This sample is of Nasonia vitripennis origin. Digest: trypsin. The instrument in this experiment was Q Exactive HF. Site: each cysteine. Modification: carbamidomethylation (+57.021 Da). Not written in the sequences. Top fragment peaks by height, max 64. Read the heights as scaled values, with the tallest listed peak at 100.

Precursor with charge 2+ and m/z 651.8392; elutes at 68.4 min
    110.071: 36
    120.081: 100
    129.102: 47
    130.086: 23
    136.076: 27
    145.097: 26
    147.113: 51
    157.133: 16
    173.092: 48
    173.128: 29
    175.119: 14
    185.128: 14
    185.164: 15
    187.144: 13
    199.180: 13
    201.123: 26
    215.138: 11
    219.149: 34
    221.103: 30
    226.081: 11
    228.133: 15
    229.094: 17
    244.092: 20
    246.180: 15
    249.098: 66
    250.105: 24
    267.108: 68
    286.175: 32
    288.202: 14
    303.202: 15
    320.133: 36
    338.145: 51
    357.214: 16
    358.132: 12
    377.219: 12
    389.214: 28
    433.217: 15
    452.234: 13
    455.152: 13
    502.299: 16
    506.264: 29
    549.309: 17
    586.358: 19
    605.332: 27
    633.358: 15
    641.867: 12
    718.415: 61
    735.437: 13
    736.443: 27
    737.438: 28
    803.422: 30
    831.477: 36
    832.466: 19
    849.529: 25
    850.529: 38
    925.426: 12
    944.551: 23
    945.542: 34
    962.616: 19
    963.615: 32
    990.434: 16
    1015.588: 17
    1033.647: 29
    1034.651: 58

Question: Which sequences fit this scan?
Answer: GGNENILVEMVK
Confidence: confident, 99%

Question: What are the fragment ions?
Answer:
y6	718.415
y1	147.113
y1-H2O	129.102
y8	945.542
y4	506.264
y5	605.332
y1-NH3	130.086
b3	229.094
y2	246.180
b5-NH3	455.152
y3	377.219
b4	358.132
Probable second peptide in the scan: TALAIDTIINQK/2 at m/z 650.88, with b2 173.092, b3 286.175, b4 357.214, y3 389.214, y4 502.299